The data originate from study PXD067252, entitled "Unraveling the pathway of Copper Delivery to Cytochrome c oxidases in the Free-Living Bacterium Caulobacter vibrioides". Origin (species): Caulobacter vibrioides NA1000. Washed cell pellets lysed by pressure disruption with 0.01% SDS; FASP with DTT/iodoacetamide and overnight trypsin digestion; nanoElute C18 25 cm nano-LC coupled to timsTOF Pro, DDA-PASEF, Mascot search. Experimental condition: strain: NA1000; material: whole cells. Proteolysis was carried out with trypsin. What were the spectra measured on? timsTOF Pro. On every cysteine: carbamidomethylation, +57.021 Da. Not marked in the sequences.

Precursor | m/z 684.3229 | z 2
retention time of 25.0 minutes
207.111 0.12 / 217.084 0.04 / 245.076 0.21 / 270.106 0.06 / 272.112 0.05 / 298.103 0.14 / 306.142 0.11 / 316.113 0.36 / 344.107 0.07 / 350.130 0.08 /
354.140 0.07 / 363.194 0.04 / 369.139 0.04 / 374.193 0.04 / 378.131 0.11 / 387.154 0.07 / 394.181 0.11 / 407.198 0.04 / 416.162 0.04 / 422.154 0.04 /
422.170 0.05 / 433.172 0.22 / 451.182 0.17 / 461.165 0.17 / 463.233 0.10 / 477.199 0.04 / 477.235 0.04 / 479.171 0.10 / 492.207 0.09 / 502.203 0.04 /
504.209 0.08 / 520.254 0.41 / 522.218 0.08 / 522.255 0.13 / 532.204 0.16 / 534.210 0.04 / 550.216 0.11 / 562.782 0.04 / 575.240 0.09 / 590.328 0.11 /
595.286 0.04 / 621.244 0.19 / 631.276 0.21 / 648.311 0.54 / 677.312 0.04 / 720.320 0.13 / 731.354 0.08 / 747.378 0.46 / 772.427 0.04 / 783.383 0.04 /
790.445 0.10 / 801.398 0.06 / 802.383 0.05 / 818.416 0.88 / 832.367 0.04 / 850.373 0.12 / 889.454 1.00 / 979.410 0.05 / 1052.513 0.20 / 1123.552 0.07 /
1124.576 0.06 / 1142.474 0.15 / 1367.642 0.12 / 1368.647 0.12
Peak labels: 463.23 -> y4, 520.25 -> y5, 648.31 -> y6, 747.38 -> y7, 374.19 -> y7²⁺, 818.42 -> y8, 889.45 -> y9, 1052.51 -> y10, 1123.55 -> y11, 245.08 -> b2, 316.11 -> b3, 479.17 -> b4, 550.22 -> b5, 621.24 -> b6, 720.32 -> b7, 801.40 -> y8-NH3, 298.10 -> b3-H2O, 461.17 -> b4-H2O, 532.20 -> b5-H2O, 217.08 -> a2, 451.18 -> a4, 522.22 -> a5, 306.14 -> internal-AYA
Leading candidate: EDAYAAVQGNAMK
Probability correct: 90%
PTMs: none; Elemental formula: C57H90N16O21S; Precursor error: +9.2 ppm; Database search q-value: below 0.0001; From protein: Adenylosuccinate lyase (CCNA_02572, A0A0H3CCG5); Residues: 372-384; Taxon: Caulobacter vibrioides